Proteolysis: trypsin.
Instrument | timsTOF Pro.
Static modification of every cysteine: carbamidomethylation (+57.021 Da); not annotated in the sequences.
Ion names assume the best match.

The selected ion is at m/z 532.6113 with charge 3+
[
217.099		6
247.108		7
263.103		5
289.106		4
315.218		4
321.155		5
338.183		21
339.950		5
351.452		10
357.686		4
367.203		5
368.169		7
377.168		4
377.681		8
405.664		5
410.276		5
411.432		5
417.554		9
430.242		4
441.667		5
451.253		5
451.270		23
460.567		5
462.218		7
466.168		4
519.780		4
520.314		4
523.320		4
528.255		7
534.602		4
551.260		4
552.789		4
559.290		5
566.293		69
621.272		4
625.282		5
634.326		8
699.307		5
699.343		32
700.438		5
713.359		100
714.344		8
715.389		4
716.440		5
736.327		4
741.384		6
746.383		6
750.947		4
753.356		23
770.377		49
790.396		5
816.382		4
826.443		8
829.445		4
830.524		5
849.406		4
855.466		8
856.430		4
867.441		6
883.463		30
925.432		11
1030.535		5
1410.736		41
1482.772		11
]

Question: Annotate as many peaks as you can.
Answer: 263.10 -> FD internal, 321.16 -> y(2)-NH3, 338.18 -> y(2), 451.27 -> y(3), 566.29 -> y(4), 699.34 -> b(6), 713.36 -> y(5), 741.38 -> y(12)++, 753.36 -> b(7)-NH3, 770.38 -> b(7), 826.44 -> y(6), 855.47 -> a(8), 883.46 -> b(8), 1030.54 -> b(9), 1410.74 -> y(11)

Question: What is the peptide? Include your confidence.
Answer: NAIREDALFDIYR, firm, 99%

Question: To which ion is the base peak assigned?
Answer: The peak at m/z 713.359 is the ion y(5), which here means the last 5 residues (FDIYR), charge 1+.